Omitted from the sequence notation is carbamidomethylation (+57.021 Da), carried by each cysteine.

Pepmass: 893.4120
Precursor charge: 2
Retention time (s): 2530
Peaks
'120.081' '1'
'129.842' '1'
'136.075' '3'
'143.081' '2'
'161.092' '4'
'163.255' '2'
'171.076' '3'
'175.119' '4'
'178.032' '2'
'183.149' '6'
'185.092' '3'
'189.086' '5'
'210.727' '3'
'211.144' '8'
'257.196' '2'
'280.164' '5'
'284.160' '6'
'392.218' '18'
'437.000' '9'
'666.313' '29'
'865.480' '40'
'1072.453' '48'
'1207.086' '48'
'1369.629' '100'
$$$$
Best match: STLDPSLYNEAGFDEK (prob. 90%)
PTMs: none; Molecular formula: C78H116N18O30; Share of listed intensity explained: 57%; Bonds covered: 4 of 15; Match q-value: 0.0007; Measured neutral mass: 1784.809 Da; Residues the ladder does not order: S1-T2, L3-D4, P5-L7, Y8-E10, A11-K16
Ions assigned: 666.313 = y6 | 1072.453 = y9 | 1369.629 = y12 | 189.086 = b2 | 171.076 = b2-18 | 284.160 = b3-18 | 161.092 = a2 | 185.092 = PS internal | 120.081 = imm F | 136.075 = imm Y

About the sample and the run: Sample origin: Chlamydomonas reinhardtii. Digestion was done with trypsin. Instrument for these spectra: Q Exactive HF.